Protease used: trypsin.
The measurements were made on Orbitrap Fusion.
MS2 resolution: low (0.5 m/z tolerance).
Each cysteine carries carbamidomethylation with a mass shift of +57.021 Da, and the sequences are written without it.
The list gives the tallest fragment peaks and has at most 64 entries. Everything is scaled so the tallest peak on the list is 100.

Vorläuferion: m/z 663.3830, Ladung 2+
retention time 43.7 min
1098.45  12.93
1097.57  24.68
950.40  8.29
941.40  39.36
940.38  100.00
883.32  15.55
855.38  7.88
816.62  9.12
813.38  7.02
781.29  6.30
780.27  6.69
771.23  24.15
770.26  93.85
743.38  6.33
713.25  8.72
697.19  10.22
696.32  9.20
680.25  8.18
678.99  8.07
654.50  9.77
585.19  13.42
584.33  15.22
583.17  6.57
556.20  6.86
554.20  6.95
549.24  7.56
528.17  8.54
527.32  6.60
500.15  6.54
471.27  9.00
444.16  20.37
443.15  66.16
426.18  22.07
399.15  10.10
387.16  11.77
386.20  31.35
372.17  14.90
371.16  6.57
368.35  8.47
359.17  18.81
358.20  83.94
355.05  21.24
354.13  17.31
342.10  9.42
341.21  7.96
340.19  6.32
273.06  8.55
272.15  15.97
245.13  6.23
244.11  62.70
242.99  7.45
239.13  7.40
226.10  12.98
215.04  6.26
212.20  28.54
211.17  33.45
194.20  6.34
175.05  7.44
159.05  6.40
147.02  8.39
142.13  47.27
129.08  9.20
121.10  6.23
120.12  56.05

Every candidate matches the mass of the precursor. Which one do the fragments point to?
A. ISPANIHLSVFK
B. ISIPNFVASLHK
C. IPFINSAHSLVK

C. A count of matched b and y ions gives 1 for A, 3 for B and 10 for C.

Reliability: firm
Assigned peaks:
120.12 imm. F
129.08 y_1-H2O
147.02 y_1
211.17 b_2
340.19 b_3-H2O
342.10 y_3-NH3
358.20 b_3
371.16 y_7++
471.27 b_4
549.24 y_10-H2O++
583.17 y_5
743.38 b_7
855.38 y_8
950.40 b_9-NH3 or y_9-H2O
1097.57 y_10-H2O
1098.45 y_10-H2O isotope